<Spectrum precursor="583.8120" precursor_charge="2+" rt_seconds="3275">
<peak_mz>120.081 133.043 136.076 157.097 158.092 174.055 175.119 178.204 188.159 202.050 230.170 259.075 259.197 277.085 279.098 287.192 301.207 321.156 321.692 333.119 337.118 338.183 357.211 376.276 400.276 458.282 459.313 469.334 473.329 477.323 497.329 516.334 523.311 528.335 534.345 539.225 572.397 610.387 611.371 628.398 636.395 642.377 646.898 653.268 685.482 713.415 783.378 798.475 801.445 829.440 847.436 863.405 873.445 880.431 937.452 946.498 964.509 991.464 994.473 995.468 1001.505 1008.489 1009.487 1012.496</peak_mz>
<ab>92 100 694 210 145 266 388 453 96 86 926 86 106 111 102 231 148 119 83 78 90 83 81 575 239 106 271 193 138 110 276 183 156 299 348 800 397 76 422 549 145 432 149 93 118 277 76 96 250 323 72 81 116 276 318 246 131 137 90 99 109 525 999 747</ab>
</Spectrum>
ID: (+229.16)-GPLNW(+31.99)YR
Certainty: fairly confident
Theoretical neutral mass: 1165.6083 Da
Mass error: +1.0 ppm
Matched intensity: 35%
Cleavages seen: 6 of 6
Species: Mus musculus
Measured neutral mass: 1165.609 Da
Ion assignments:
136.076 → imm(Y)
158.092 → y1-NH3
175.119 → y1
230.170 → intact tag
259.197 → a1
287.192 → b1
321.156 → y2-NH3
338.183 → y2
469.334 → a3
497.329 → b3
539.225 → y3-NH3
611.371 → b4
653.268 → y4-NH3
783.378 → y5
801.445 → a5
829.440 → b5
863.405 → y6-NH3
880.431 → y6

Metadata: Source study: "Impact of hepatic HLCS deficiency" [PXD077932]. Origin (species): Mus musculus. Sample conditions: run type: fraction series; material: liver; genotype: Hlcs floxed; time: 24 h fasted; tmt mix: eGFP-injected control and iCre-injected Hlcs liver knockout; fraction: 10. Digestion: trypsin. How were the spectra acquired? On Orbitrap Fusion Lumos, using HCD.